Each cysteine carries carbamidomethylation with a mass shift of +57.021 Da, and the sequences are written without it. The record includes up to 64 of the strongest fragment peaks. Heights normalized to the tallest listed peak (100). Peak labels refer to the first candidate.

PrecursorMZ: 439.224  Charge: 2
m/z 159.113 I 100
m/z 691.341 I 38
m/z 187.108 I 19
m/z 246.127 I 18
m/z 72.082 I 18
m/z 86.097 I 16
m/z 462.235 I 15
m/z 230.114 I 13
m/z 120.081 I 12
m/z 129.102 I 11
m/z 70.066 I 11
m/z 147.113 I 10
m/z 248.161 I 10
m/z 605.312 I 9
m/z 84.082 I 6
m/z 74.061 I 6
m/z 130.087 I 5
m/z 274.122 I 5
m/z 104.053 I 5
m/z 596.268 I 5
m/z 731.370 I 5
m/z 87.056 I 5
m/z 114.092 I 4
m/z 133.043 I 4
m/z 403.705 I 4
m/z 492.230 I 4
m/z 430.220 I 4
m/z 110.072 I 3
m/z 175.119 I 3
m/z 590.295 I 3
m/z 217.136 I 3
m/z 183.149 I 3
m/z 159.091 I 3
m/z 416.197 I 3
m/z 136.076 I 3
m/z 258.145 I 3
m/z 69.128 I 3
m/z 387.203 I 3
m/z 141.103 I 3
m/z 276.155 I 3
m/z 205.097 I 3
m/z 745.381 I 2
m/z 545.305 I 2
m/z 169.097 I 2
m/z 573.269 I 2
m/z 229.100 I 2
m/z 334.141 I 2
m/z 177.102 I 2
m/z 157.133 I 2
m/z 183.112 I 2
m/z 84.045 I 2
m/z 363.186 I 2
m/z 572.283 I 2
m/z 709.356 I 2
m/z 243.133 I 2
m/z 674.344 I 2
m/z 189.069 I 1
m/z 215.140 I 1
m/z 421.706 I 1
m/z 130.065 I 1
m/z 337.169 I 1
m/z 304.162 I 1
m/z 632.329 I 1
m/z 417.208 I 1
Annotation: V immonium at 72.08; T immonium at 74.06; E-H2O immonium at 84.05; K-NH3 immonium at 84.08; y(1)-H2O at 129.10; y(1)-NH3 at 130.09; y(1) at 147.11; W immonium at 159.09; a(2) at 159.11; b(2)-H2O at 169.10; b(2) at 187.11; TQ internal at 230.11; y(2)-H2O at 258.15; y(2) at 276.16; y(5)-H2O²⁺ at 337.17; precursor-H2O²⁺ at 430.22; y(3) at 462.24; y(4)-H2O at 572.28; y(4)-NH3 at 573.27; y(4) at 590.30; y(5) at 691.34
ID: SVTQWEK (firm)
Calculated mass: 876.4341 Da
Bond coverage: 5 of 6
Neutral mass: 876.433 Da
Stretches of unproven order: S1-V2

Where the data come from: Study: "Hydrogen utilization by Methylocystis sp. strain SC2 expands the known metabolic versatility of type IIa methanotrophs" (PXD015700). This sample is of Methylocystis hydrogenophila origin. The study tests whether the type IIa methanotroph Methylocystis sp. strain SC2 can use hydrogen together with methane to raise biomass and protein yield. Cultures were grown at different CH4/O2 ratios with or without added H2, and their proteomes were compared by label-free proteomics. Sample conditions: strain: SC2; material: cells. The sample was digested using trypsin. MS/MS acquired on Q Exactive.